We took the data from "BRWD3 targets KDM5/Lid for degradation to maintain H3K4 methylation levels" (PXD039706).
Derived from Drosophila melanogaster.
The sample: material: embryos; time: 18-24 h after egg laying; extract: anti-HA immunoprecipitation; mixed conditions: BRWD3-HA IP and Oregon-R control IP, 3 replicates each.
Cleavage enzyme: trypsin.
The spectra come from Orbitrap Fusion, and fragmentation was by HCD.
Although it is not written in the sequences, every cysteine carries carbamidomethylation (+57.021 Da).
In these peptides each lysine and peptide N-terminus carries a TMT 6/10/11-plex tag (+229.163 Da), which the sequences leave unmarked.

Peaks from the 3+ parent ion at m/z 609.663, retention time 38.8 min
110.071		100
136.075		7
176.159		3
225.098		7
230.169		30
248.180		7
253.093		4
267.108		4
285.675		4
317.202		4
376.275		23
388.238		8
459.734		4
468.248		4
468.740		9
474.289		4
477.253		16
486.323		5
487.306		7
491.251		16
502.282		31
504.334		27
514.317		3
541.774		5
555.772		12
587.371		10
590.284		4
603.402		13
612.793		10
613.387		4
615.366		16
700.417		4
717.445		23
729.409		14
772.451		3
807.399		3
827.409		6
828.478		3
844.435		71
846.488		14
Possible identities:
* SANINDHENVQK, probability 0.99
Modifications: only the fixed ones
Formula: C71[13C]8H129N21[15N]2O26
Bonds covered: 11 of 11
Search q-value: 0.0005
Observed mass: 1825.967 Da
Order not fixed by the main ion series: none
Ion assignments:
110.071		100 <imm. H>
136.075		7 <?>
176.159		3 <?>
225.098		7 <internal DH-CO>
230.169		30 <cleaved tag>
248.180		7 <?>
253.093		4 <internal DH>
267.108		4 <internal HE>
285.675		4 <?>
317.202		4 <b1>
376.275		23 <y1>
388.238		8 <b2>
459.734		4 <?>
468.248		4 <?>
468.740		9 <?>
474.289		4 <a3>
477.253		16 <?>
486.323		5 <y2-H2O>
487.306		7 <y2-NH3>
491.251		16 <b7++>
502.282		31 <b3>
504.334		27 <y2>
514.317		3 <?>
541.774		5 <?>
555.772		12 <b8++>
587.371		10 <a4>
590.284		4 <?>
603.402		13 <y3>
612.793		10 <b9++>
613.387		4 <?>
615.366		16 <b4>
700.417		4 <y4-NH3>
717.445		23 <y4>
729.409		14 <b5>
772.451		3 <?>
807.399		3 <?>
827.409		6 <b6-NH3>
828.478		3 <y5-H2O>
844.435		71 <b6>
846.488		14 <y5>